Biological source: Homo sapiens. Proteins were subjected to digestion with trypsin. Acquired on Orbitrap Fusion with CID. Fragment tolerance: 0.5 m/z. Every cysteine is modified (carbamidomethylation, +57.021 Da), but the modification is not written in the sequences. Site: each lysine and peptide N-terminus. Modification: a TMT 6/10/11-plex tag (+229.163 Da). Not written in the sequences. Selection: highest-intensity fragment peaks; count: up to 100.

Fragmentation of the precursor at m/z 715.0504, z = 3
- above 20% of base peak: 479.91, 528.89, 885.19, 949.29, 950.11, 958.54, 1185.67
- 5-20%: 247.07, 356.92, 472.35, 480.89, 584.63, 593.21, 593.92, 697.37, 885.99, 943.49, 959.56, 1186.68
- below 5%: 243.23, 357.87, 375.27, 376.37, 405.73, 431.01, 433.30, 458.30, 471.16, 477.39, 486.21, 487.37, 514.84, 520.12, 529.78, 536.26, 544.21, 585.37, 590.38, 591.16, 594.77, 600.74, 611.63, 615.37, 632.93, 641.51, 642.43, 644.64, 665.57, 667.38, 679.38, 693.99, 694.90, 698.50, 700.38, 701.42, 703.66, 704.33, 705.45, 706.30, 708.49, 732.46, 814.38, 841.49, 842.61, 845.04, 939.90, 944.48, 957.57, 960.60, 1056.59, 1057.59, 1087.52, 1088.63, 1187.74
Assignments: {"y2 +PM": 247.07, "y3 +Q": 375.27, "y4 +K": 732.46, "y6 +PE": 958.54, "y6²⁺": 479.91, "y7²⁺ +E": 544.21, "y9²⁺ +EL": 665.57, "b5": 814.38, "b6 +E": 943.49, "b6²⁺": 472.35, "b7 +L": 1056.59, "b7²⁺": 528.89, "b8 +E": 1185.67, "b8²⁺": 593.21, "b10²⁺ +PE": 706.30, "b11²⁺ +K": 885.19, "b12²⁺ +Q": 949.29, "b10-H2O²⁺": 697.37, "b6 isotope": 944.48, "y6 isotope": 959.56, "b7 isotope": 1057.59, "b8 isotope": 1186.68}
Sequence: EVELNELEPEKQPM
Certainty: 99%
Lower-ranked matches: none in contention
PTMs: only the fixed ones
Intensity explained: 74%
Cleavages seen: 7 of 13
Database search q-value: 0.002
From protein: Amino acid transporter heavy chain SLC3A2 (SLC3A2, P08195)
Location: 112-125
Species: Homo sapiens
Precursor neutral mass: 2142.129 Da
Stretches of unproven order: E1-N5, P9-E10, P13-M14